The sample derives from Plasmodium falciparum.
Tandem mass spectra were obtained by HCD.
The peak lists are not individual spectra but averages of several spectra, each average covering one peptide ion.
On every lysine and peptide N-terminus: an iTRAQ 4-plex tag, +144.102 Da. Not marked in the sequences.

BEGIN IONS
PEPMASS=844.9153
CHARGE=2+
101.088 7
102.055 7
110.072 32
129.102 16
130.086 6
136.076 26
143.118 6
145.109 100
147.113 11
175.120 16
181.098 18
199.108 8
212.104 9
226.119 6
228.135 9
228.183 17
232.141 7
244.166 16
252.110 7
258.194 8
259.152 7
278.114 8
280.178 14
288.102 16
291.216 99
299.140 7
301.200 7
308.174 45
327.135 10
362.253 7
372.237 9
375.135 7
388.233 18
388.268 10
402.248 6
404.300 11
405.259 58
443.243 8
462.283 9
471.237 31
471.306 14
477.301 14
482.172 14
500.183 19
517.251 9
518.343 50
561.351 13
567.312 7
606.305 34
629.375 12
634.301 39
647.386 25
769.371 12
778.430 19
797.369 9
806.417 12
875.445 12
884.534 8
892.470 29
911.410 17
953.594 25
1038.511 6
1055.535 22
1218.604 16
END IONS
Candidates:
1. YYYYNMELNK (very high, 99%)
Chemical formula: C74[13C]6H113N15[15N]2O21S | Share of listed intensity explained: 65% | Order not shown by the fragments: none
What each peak is: imm E at 102.055, imm Y at 136.076, cleaved tag at 145.109, LN internal at 228.135, YN internal at 278.114, a1 at 280.178, y1 at 291.216, YY-CO internal at 299.140, b1 at 308.174, YY internal at 327.135, NME internal at 375.135, y2-NH3 at 388.233, y2 at 405.259, a2 at 443.243, b2 at 471.237, y3 at 518.343, a3 at 606.305, y4-H2O at 629.375, b3 at 634.301, y4 at 647.386, a4 at 769.371, y5 at 778.430, b4 at 797.369, y6-NH3 at 875.445, y6 at 892.470, b5 at 911.410, y7-NH3 at 1038.511, y7 at 1055.535, y8 at 1218.604